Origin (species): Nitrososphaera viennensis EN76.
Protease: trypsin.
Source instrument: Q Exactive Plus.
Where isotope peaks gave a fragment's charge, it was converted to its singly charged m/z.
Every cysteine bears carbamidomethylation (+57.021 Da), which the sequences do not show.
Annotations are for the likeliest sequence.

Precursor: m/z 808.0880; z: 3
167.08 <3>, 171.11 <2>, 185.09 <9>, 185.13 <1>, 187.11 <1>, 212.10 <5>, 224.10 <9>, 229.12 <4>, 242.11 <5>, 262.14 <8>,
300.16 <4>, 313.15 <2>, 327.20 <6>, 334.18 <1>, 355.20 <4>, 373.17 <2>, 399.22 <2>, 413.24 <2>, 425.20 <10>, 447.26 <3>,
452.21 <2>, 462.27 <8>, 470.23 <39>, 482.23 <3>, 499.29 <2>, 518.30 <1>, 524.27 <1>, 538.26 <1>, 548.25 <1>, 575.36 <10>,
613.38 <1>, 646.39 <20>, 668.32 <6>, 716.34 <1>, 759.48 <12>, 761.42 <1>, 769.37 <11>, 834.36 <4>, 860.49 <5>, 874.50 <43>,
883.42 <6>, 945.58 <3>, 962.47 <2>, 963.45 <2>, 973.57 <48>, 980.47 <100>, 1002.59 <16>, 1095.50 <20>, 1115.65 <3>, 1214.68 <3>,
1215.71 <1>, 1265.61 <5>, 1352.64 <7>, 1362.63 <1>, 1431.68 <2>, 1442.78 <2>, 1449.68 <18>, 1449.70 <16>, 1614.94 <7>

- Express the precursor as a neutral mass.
  Neutral mass = 3 × (m/z − 1.00728) = 2421.242 Da.

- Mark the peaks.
  262.14: y2; 425.20: y3; 524.27: y4; 668.32: y6; 769.37: y7; 883.42: y8; 980.47: y9; 1095.50: y10; 548.25: y10(2+); 1265.61: y12; 1352.64: y13; 1449.68: y14; 462.27: b4; 575.36: b5; 646.39: b6; 759.48: b7; 874.50: b8; 973.57: b9; 1214.68: b12; 1442.78: b14; 962.47: y9-18; 482.23: y9-17(2+); 1431.68: y14-18; 716.34: y14-18(2+); 761.42: b15-18(2+); 945.58: a9; 167.08: internal PS-18; 171.11: internal GL; 185.09: internal PS; 185.13: internal LA; 187.11: internal SV; 212.10: internal PN; 224.10: internal PSG-18; 229.12: internal ID; 242.11: internal PSG; 300.16: internal AID; 313.15: internal PNT; 334.18: internal AYV; 355.20: internal PSGL; 373.17: internal SGLD; 399.22: internal AIDV; 413.24: internal LAID; 447.26: internal AYVL; 470.23: internal PSGLD

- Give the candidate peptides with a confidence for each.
  KAYVLAIDVPSGLDPNTGSVYDK - high, 99%